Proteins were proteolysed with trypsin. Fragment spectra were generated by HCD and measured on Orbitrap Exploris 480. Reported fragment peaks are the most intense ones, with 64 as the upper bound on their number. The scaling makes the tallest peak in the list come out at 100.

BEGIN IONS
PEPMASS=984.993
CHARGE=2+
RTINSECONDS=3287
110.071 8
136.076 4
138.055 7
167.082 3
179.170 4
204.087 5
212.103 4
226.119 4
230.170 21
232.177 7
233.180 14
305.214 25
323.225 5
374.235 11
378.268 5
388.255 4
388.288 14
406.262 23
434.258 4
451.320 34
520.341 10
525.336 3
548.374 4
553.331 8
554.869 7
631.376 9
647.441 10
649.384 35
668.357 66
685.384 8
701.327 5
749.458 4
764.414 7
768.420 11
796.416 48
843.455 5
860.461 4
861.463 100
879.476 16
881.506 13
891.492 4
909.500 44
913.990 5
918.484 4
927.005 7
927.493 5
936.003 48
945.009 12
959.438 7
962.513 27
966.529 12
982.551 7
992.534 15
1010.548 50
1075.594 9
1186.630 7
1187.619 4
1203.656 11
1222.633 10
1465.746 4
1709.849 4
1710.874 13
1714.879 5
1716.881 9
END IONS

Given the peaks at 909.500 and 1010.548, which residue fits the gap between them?
Difference 101.048, in line with threonine (T) (residue mass 101.048).

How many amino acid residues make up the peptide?
Residues: 11.

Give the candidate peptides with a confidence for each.
(+304.21)-TFDQLTPDES(+79.97)K(+304.21)
Conf.: 99%

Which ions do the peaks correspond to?
whole tag 305.214 | a1 378.268 | b1 406.262 | y1 451.320 | y2-H3PO4 520.341 | a2 525.336 | b2 553.331 | y3-H3PO4 649.384 | b3 668.357 | y4-H3PO4 764.414 | a4 768.420 | b4 796.416 | y5-H3PO4 861.463 | a5 881.506 | b5-H2O 891.492 | b5 909.500 | precursor-H3PO4(2+) 936.003 | y5 959.438 | y6-H3PO4 962.513 | a6 982.551 | b6-H2O 992.534 | b6 1010.548 | y7-H3PO4 1075.594 | y8-H3PO4 1203.656 | b8 1222.633 | y10-H3PO4 1465.746

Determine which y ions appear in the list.
y1 and y5.

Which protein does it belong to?
Reticulocalbin-1 (RCN1, Q15293), residues 71 to 81.